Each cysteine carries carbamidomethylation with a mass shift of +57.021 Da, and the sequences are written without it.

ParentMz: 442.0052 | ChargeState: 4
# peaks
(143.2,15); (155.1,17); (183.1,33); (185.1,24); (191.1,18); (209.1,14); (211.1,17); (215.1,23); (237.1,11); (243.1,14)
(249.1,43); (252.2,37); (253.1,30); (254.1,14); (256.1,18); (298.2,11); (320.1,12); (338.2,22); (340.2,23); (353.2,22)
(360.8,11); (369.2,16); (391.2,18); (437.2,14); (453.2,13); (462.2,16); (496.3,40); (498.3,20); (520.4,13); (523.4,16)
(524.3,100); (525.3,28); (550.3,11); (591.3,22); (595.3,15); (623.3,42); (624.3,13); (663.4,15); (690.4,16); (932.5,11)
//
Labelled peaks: 155.1 is y1 | 237.1 is y2-17 | 249.1 is b2-17 | 360.8 is b6(2+) | 391.2 is y3 | 462.2 is y4 | 496.3 is a4 | 523.4 is y9(2+) | 524.3 is b4 | 525.3 is b4 13C | 591.3 is y5 | 595.3 is a5 | 623.3 is b5 | 624.3 is b5 13C | 690.4 is y6 | 932.5 is y8
Peptide matches:
1) VR(+10.01)EEVPLELVEAHVK(+8.01): 0.99
Modifications: a heavy SILAC label on R2 and a heavy SILAC label on K15
Chemical formula: C66[13C]12H131N15[15N]6O24
Theoretical neutral mass: 1763.9901 Da
Matched intensity: 48%
Bond coverage: 9 of 14
Protein's organism: Homo sapiens
Neutral mass: 1763.992 Da

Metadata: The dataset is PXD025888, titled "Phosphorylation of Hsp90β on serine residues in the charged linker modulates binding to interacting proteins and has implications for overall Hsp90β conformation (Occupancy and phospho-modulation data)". Sample from Homo sapiens. Data were collected on Orbitrap Fusion. Expect fragment mass errors of up to 0.5 m/z.